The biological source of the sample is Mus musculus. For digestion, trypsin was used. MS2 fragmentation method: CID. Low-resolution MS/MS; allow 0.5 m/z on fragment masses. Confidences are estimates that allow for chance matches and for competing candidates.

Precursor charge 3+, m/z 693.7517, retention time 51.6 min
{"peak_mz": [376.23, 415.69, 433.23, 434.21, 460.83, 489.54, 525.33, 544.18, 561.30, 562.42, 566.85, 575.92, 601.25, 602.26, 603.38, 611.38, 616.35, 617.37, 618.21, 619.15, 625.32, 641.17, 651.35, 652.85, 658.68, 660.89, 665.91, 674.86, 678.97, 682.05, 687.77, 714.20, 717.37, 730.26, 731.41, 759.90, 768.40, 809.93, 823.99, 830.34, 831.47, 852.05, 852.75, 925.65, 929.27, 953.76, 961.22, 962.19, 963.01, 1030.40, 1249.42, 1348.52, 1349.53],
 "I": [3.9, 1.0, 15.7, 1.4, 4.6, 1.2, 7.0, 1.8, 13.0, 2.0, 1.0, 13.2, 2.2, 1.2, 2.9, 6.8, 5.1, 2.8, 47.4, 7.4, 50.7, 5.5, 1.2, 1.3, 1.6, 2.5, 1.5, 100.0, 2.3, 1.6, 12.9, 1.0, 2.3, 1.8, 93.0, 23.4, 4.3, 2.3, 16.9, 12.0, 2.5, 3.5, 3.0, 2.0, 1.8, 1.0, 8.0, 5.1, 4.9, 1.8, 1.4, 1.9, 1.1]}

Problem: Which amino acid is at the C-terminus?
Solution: Residue: lysine (K).

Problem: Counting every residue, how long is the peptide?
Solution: Residues: 13.

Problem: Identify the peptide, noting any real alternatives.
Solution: [TMT6plex]-FK[TMT6plex]GEETVVIGQGK[TMT6plex]
Est. probability: 0.99
Other possibilities: none found

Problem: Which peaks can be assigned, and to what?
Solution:
- y1, 376.23
- y2, 433.23
- y2 iso1, 434.21
- b4^2, 460.83
- b5^2, 525.33
- y3, 561.30
- y3 iso1, 562.42
- b6^2, 575.92
- y4-NH3, 601.25
- b7-H2O^2, 616.35
- y4, 618.21
- y4 iso1, 619.15
- b7^2, 625.32
- b8^2, 674.86
- parent-H2O^3, 687.77
- b2-NH3, 717.37
- y5, 731.41
- b10^2, 759.90
- b11^2, 823.99
- y6, 830.34
- y6 iso1, 831.47
- y12^2, 852.05

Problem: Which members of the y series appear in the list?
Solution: y1, y2, y3, y4, y5, y6 and y12.

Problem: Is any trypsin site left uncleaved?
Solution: It contains 1, located after K2.